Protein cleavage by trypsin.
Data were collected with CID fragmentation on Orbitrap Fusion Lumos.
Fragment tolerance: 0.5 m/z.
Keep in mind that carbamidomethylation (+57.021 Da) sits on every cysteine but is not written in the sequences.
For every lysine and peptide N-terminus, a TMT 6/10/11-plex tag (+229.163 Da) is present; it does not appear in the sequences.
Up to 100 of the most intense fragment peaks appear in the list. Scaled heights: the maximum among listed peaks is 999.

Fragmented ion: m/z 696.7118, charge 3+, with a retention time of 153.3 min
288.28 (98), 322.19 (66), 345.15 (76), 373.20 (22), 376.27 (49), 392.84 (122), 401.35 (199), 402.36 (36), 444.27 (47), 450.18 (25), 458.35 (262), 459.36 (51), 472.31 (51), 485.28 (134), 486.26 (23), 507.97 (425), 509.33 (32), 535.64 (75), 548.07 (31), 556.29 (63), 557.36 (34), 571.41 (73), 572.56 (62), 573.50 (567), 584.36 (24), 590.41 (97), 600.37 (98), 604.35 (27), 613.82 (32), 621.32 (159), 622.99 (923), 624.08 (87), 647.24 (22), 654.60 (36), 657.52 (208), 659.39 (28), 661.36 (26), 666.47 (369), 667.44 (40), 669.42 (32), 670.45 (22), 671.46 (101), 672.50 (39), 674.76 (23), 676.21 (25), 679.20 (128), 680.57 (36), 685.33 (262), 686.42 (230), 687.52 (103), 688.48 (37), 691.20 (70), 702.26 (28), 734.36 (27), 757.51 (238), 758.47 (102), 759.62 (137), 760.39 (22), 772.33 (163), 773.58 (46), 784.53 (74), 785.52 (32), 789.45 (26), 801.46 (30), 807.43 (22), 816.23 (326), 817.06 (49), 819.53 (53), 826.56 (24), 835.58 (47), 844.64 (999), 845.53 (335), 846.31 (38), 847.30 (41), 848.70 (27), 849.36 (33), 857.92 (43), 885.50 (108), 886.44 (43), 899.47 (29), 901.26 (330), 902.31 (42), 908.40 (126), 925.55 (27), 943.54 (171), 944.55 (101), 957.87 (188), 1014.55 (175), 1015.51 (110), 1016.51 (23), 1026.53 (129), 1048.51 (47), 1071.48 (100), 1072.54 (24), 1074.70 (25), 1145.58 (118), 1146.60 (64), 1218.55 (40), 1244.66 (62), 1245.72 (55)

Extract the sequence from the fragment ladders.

A neutral mass of 2087.114 Da follows from the precursor at m/z 696.7118 with charge 3+.

y ladder as read from the C-terminus, with water plus a proton (19.018) as the base:
y2 288.28: +269.26 = a gap that fits L/I + R (order open)
y3 401.35: +113.07 = L/I
y4 458.35: +57.00 = G
y5 571.41: +113.06 = L/I
y6 686.42: +115.01 = D
y7 757.51: +71.09 = A
y 943.54: +186.03 = a gap that fits W, or A + D, or E + G, or S + V (order open)
y 1074.70: +131.16 = M
Interval from the last y ion to the full peptide (MH+): 1013.42 = a gap that this step does not resolve

For the b series, read from the N-terminus and start from a proton (1.007):
b 600.37: +599.36 = a gap that this step does not resolve
b 671.46: +71.09 = A
b 784.53: +113.07 = L/I
b 899.47: +114.94 = D
b 1014.55: +115.08 = D
b 1145.58: +131.03 = M
b 1244.66: +99.08 = V

Joining the ladders at b 1244.66 and y 757.51: 86.96 = S

Combined: [599.36 Da]ALDDMVSADLGL[269.26 Da]. These steps give only the mass of each gap. Each L may be isoleucine.

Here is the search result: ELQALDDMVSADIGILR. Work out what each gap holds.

- (+229.16)-ELQ: calculated 599.348, observed 599.36
- LR: calculated 269.185, observed 269.26
Its calculated mass is 2087.114 Da, and the precursor gives 2087.114.

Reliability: 99%
Labelled peaks: y_2 288.28; b_5 2+ 392.84; y_3 401.35; y_3 M+1 402.36; y_4 458.35; y_4 M+1 459.36; b_7 2+ 507.97; y_5 571.41; b_8 2+ 573.50; b_3 600.37; b_9 2+ 622.99; b_10-H2O 2+ 657.52; b_10 2+ 666.47; y_6-NH3 669.42; b_4 671.46; b_4 M+1 672.50; y_6 686.42; y_6 M+1 687.52; y_7 757.51; y_7 M+1 758.47; b_12 2+ 759.62; b_5 784.53; b_5 M+1 785.52; b_13 2+ 816.23; b_14 2+ or y_8 844.64; b_6 899.47; b_15 2+ 901.26; y_9 943.54; y_9 M+1 944.55; b_16 2+ 957.87; b_7 1014.55; b_7 M+1 1015.51; y_10 1074.70; b_8 1145.58; b_8 M+1 1146.60; b_9 1244.66; b_9 M+1 1245.72